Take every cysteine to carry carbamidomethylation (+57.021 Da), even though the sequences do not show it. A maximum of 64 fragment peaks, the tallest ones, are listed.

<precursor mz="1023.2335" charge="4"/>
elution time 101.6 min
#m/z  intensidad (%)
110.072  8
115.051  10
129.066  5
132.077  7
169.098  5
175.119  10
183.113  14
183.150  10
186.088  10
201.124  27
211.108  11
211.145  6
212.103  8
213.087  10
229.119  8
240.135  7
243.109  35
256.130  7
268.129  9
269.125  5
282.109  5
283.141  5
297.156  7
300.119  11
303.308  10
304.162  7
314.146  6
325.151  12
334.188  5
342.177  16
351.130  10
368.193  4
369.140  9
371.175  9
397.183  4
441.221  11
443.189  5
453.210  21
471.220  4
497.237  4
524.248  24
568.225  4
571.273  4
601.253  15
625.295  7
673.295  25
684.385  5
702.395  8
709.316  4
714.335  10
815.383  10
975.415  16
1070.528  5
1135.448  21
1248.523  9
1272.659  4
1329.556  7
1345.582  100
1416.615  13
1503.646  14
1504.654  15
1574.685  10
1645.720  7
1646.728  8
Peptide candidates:
* EVGGQATGSTGGLEPVHPASLPDSSLAASAPLCCTLCHER, 0.90
Matched intensity: 82% | Backbone bonds with an ion: 16 of 39 | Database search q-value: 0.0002 | Species: Mus musculus | Measured neutral mass: 4088.905 Da
Explained peaks:
mz,ion
110.072,immonium H
115.051,internal GG
169.098,internal PA
175.119,y_1
183.150,internal LP-CO
186.088,internal GQ
201.124,a_2
211.108,b_2-H2O
211.145,internal LP
213.087,internal PD
229.119,b_2
243.109,internal GGQ
256.130,internal PAS
268.129,b_3-H2O
282.109,internal PDS-H2O
300.119,internal PDS
304.162,y_2
314.146,internal GGQA
325.151,b_4-H2O
334.188,internal PVH
342.177,internal VGGQ
371.175,internal PLC
441.221,y_3
453.210,b_5-H2O
471.220,b_5
524.248,b_6-H2O
568.225,y_8(2+)
571.273,internal PDSSLA
601.253,y_4
625.295,b_7-H2O
673.295,y_10(2+)
714.335,y_5
815.383,y_6
975.415,y_7
1070.528,b_23-H2O(2+)
1135.448,y_8
1248.523,y_9
1345.582,y_10
1416.615,y_11
1503.646,y_12
1504.654,y_12 iso1
1574.685,y_13
1645.720,y_14
1646.728,y_14 iso1

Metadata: Species sampled: Mus musculus. Proteolysis was carried out with trypsin. The instrument in this experiment was Q Exactive HF; ions were fragmented by HCD.